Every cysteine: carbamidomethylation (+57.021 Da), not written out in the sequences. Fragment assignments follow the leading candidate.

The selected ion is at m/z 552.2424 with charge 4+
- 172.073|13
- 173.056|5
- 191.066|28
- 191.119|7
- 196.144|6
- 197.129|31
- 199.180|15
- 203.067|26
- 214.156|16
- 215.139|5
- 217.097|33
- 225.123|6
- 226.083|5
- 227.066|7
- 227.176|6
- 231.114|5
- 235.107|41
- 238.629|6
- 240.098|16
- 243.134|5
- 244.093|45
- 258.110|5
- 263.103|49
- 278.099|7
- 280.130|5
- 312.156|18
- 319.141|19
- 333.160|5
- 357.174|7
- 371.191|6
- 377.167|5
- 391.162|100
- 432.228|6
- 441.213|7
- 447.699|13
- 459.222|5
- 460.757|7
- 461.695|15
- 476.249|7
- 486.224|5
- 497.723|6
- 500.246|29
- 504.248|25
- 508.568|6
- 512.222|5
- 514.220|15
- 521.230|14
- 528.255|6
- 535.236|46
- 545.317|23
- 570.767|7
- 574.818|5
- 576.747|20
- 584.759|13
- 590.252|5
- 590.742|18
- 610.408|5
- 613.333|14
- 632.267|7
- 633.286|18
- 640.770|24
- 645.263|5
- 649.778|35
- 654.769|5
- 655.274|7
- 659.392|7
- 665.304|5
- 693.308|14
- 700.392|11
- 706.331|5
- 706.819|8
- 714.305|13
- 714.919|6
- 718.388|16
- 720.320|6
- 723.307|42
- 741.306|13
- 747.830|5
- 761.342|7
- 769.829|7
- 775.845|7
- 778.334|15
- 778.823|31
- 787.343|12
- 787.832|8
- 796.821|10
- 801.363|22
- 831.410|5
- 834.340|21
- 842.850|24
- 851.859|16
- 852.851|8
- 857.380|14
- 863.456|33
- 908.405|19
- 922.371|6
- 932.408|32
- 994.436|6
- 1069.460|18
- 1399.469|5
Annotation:
| m/z | ion |
|---|---|
| 173.06 | y(2)-H2O |
| 191.07 | y(2) |
| 203.07 | internal SD |
| 215.14 | internal IE-CO |
| 225.12 | internal IE-H2O |
| 235.11 | a(2) |
| 240.10 | internal EQ-H2O |
| 243.13 | internal IE |
| 244.09 | internal DQ |
| 258.11 | internal EQ |
| 263.10 | b(2) |
| 278.10 | y(3) |
| 357.17 | internal DQI |
| 371.19 | internal QIE |
| 377.17 | y(4) |
| 391.16 | b(3) |
| 476.25 | a(4) |
| 504.25 | b(4) |
| 514.22 | y(5) |
| 521.23 | b(12)³⁺ |
| 535.24 | y(9)²⁺ |
| 633.29 | b(5) |
| 640.77 | y(11)-H2O²⁺ |
| 645.26 | y(6) |
| 649.78 | y(11)²⁺ |
| 714.31 | y(12)-H2O²⁺ |
| 723.31 | y(12)²⁺ |
| 761.34 | b(6) |
| 778.33 | y(13)-H2O²⁺ |
| 778.82 | y(13)-NH3²⁺ |
| 787.34 | y(13)²⁺ |
| 801.36 | y(7) |
| 842.85 | y(14)-H2O²⁺ |
| 851.86 | y(14)²⁺ |
| 908.41 | b(7) |
| 932.41 | y(8) |
| 1069.46 | y(9) |
Peptide call: FDQIEQFNDHMRMHVSDG
Estimated probability: 0.99
Mods: none
Protein match: Zinc finger and BTB domain-containing protein 20 (ZBTB20, Q9HC78)
Taxon: Homo sapiens
Observed mass: 2204.940 Da
Order not fixed by the main ion series: F1-D2, N8-D9, D17-G18

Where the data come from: The material is from Homo sapiens. Recorded for this sample: strain: U2OS; treatment: hydroxyurea; time: 24 h; extract: His10-SUMO-2 conjugate purification (denaturing). Tandem mass spectra were obtained by HCD.